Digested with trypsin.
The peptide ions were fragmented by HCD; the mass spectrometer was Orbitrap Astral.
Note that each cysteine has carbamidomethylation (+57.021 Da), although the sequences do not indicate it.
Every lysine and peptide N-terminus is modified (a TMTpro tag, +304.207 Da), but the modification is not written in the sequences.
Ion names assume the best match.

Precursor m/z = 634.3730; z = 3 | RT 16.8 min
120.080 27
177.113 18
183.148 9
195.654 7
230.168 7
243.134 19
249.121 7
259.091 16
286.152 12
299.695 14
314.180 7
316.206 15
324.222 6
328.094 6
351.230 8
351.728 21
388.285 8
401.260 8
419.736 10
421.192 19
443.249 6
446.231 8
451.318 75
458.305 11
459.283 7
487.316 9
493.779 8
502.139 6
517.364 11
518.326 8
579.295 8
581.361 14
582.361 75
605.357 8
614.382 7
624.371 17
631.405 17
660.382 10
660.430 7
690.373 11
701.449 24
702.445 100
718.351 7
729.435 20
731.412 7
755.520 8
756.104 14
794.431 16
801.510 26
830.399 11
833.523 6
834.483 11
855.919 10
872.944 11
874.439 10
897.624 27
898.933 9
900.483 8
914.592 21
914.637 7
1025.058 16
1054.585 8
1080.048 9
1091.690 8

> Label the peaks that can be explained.
- b4, 702.445
- y1, 451.318
- y2, 582.361
- immonium F, 120.080
- b5, 801.510
- b6, 914.592
- y3, 729.435
- b3, 631.405
- b2, 518.326
- b3-NH3, 614.382

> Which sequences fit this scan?
NVIAVLEEFMK 99%